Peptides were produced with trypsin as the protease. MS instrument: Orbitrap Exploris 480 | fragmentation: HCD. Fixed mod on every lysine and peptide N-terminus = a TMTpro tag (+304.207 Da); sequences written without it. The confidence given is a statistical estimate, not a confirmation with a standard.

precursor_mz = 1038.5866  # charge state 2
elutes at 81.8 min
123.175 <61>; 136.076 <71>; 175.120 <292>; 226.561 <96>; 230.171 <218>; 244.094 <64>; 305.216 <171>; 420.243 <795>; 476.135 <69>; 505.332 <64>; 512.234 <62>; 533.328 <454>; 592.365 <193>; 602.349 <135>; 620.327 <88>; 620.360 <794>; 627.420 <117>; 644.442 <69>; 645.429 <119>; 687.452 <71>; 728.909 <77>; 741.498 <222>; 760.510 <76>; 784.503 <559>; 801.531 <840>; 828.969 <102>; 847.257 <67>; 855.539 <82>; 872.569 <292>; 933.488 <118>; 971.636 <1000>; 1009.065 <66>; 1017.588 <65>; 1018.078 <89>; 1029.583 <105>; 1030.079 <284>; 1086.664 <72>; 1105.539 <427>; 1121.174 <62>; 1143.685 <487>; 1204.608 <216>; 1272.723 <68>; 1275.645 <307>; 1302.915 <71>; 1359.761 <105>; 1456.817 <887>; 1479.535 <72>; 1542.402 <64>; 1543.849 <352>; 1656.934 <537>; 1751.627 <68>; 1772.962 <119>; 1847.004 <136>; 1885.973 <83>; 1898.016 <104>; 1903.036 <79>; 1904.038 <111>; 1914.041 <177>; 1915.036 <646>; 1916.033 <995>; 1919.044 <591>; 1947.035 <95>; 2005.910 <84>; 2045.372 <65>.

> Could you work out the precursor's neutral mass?
2075.159 Da = 2 × (m/z − 1.00728).

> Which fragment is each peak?
175.120 y1; 801.531 y4; 872.569 y5; 971.636 y6; 1086.664 y7; 1143.685 y8; 1272.723 y9; 1359.761 y10; 1456.817 y11; 728.909 y11++; 1543.849 y12; 1656.934 y13; 828.969 y13++; 420.243 b1; 533.328 b2; 620.360 b3; 933.488 b6; 1105.539 b8; 1204.608 b9; 1275.645 b10; 687.452 y3-NH3; 784.503 y4-NH3; 855.539 y5-NH3; 602.349 b3-H2O; 505.332 a2; 592.365 a3; 1029.583 parent-H2O++; 1030.079 parent-NH3++; 627.420 internal-PPK; 305.216 intact tag

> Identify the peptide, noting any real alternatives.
{"DLSPSEGDVAPPKR": "firm"}

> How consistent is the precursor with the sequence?
The theoretical value, m/z 1038.5827, yields a relative error of +3.8 ppm.

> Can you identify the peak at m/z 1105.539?
m/z 1105.539 corresponds to b8, i.e. the first 8 residues (DLSPSEGD), charge 1+.

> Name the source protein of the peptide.
Capping protein inhibiting regulator of actin like (Cracdl, E9Q3M9), residues 610 to 623.

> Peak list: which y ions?
y1, y4, y5, y6, y7, y8, y9, y10, y11, y12 and y13.